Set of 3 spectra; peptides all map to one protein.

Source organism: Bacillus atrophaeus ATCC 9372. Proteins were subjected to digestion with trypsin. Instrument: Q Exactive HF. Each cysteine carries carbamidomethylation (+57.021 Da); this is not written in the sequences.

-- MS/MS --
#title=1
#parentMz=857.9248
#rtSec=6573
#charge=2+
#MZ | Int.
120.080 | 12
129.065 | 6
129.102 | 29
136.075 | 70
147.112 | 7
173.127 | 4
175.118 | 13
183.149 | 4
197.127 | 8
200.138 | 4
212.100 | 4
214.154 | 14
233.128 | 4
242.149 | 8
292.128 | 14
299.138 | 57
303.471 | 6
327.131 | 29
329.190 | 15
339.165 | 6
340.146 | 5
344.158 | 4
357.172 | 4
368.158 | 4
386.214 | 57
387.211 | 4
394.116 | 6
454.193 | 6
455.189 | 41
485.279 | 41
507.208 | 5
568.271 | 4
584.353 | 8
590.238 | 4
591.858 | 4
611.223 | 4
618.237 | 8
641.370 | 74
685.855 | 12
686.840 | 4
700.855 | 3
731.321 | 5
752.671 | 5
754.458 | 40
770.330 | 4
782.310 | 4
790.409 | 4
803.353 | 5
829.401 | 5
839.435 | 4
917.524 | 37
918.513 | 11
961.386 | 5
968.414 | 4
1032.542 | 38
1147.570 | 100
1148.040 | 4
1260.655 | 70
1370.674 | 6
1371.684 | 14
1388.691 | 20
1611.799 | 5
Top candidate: YYQIDDYLGVVGPGR (0.99)
Peak assignments: y1 +R at 175.12, y3 +PG at 329.19, y4 +G at 386.21, y5 +V at 485.28, y6 +V at 584.35, y7 +G at 641.37, y8 +L at 754.46, y9 +Y at 917.52, y10 +D at 1032.54, y11 +D at 1147.57, y12 +I at 1260.66, y13 +Q at 1388.69, b2 +YY at 327.13, b3 +Q at 455.19, b4 +I at 568.27, b7 +DDY at 961.39, y13-H2O at 1370.67, y13-NH3 at 1371.68, y13-H2O^2 at 685.86, a2 at 299.14, int GPG at 212.10, int QI-CO at 214.15, int QI at 242.15, int YQ at 292.13, int IDDY at 507.21, imm Y at 136.08

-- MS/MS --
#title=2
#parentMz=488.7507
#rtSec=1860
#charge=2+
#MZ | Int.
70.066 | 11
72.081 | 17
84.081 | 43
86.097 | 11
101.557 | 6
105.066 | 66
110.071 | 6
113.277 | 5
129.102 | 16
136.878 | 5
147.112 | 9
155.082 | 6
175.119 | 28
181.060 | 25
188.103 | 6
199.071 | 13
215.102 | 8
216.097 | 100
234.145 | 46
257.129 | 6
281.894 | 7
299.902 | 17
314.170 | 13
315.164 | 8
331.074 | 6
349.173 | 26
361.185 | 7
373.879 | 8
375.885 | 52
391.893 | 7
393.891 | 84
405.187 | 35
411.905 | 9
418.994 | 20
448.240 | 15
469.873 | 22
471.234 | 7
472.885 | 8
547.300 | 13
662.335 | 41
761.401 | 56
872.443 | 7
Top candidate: SQVDVVDSK (0.99)
Peak assignments: y1 +K at 147.11, y2 +S at 234.15, y3 +D at 349.17, y4 +V at 448.24, y6 +DV at 662.34, y7 +V at 761.40, b2 +SQ at 216.10, b3 +V at 315.16, y1-H2O at 129.10, y8-NH3 at 872.44, b2-NH3 at 199.07, a2 at 188.10, int VDV at 314.17, imm V at 72.08, imm K-NH3 at 84.08

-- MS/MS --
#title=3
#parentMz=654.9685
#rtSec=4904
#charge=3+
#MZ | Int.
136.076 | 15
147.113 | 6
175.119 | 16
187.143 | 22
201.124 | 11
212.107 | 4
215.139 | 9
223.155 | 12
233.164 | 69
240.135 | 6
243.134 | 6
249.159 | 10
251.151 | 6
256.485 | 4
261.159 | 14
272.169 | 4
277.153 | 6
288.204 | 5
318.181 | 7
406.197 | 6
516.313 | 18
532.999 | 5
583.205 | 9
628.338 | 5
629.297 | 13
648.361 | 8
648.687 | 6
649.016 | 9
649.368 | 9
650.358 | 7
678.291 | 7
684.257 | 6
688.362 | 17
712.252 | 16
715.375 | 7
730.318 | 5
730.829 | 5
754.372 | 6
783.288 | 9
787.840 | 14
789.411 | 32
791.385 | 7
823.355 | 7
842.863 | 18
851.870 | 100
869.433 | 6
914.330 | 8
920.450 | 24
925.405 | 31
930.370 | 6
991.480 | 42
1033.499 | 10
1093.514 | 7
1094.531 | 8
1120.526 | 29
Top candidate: LFGADSDHEAMTGDEVLR (0.99)
Peak assignments: y1 +R at 175.12, y2 +L at 288.20, y4 +EV at 516.31, y6 +GD at 688.36, y7 +T at 789.41, y8 +M at 920.45, y9 +A at 991.48, y10 +E at 1120.53, y11^2 +H at 629.30, y14^2 +DSD at 787.84, y15^2 +A at 823.36, y16^2 +G at 851.87, y17^2 +F at 925.41, b2 +LF at 261.16, b3 +G at 318.18, y12-NH3^2 at 678.29, y16-H2O^2 at 842.86, a2 at 233.16

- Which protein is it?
  adenine deaminase (BATR1942_00810, A0ABM5LTD1).

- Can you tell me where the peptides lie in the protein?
  SQVDVVDSK (15-23), LFGADSDHEAMTGDEVLR (224-241), YYQIDDYLGVVGPGR (323-337).

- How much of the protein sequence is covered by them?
  Residues covered: 42; residues in the protein: 580; coverage: 7%.